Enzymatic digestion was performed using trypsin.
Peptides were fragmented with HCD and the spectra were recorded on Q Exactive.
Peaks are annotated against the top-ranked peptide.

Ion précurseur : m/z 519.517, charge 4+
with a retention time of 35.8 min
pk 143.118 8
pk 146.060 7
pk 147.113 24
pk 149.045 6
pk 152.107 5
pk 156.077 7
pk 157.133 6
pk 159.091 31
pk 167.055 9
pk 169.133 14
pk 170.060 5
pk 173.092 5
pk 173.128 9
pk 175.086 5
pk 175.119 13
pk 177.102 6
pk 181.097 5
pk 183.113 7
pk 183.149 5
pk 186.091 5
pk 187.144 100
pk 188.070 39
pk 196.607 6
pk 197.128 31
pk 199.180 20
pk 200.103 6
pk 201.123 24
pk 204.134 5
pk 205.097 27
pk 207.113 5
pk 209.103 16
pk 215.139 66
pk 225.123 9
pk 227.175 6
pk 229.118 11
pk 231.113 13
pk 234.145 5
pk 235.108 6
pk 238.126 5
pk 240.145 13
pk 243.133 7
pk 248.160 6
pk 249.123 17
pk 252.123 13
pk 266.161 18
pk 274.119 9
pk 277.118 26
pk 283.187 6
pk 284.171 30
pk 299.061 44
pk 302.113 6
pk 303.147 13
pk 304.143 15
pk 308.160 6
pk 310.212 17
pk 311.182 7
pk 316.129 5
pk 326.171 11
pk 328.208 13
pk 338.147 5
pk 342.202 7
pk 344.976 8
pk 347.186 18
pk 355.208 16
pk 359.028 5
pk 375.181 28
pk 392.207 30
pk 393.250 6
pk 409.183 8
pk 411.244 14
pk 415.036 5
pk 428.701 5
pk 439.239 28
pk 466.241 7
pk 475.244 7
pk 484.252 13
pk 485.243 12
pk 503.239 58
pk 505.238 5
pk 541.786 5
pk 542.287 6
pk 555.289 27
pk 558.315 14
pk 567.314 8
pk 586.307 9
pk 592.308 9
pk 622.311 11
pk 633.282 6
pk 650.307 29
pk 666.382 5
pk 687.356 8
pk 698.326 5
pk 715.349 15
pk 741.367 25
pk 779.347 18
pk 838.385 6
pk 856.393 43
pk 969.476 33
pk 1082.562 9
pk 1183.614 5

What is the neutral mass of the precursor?
2074.039 Da [(m/z − 1.00728) × 4].

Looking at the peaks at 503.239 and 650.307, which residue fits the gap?
Observed 147.068, residue mass 147.068, matched to phenylalanine (F).

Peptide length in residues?
17 amino acid residues.

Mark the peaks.
ion	m/z
y1 +K	147.113
y2 +H	284.171
y3 +A	355.208
y4 +E	484.252
y5 +A	555.289
y6 +W	741.367
y7 +D	856.393
y7++	428.701
y8 +L	969.476
y8++	485.243
y9 +L	1082.562
y9++	541.786
y10 +T	1183.614
y10++	592.308
b2 +RM[Oxidation]	304.143
b3 +A	375.181
b4 +Q	503.239
b4++	252.123
b5 +F	650.307
b6 +E	779.347
y2-H2O	266.161
y4-H2O	466.241
y7-H2O	838.385
b2-CH4SO	240.145
b3-CH4SO	311.182
b4-CH4SO	439.239
b5-CH4SO	586.307
b5-NH3	633.282
b6-CH4SO	715.349
a3	347.186
a4	475.244
a5	622.311
int EAH	338.147
int LLD	342.202
int AEAH	409.183
imm. W	159.091
y9++ iso1	542.287

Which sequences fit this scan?
RM[Oxidation]AQFELTLLDWAEAHK, near certain, 99%

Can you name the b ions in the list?
b2, b3, b4, b5 and b6.

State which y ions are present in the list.
y1, y2, y3, y4, y5, y6, y7, y8, y9 and y10.

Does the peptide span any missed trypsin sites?
n = 1; after R1.

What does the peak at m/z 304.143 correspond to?
The peak at m/z 304.143 is the ion b2, which here means the first 2 residues (RM), charge 1+.